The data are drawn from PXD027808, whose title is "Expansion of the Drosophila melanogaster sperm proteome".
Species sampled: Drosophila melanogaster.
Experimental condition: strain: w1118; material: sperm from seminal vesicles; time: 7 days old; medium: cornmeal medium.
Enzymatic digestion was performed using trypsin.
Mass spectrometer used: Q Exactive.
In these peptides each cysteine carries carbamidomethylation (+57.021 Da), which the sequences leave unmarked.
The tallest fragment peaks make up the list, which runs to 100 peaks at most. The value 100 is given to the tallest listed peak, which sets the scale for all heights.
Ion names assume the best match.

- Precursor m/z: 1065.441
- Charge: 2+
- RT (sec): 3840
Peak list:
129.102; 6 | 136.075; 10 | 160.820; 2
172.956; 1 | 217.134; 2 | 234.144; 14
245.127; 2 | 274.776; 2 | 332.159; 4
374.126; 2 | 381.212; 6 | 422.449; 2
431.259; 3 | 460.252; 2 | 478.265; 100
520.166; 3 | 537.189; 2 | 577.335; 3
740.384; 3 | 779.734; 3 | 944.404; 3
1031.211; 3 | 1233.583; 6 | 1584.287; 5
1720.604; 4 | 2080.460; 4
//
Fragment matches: 234.144 (y2+ +SK) | 381.212 (y3+ +F) | 478.265 (y4+ +P) | 577.335 (y5+ +V) | 740.384 (y6+ +Y) | 1233.583 (y10+) | 537.189 (b5+) | 129.102 (y1-H2O+) | 460.252 (y4-H2O+) | 520.166 (b5-NH3+) | 217.134 (PF-CO internal) | 245.127 (PF internal) | 332.159 (PFS internal) | 136.075 (Imm-Y)
Assignment: YSGNDACETDNYYVPFSK (prob. 90%)
Mods: only the fixed ones
Theoretical neutral mass: 2128.8684 Da
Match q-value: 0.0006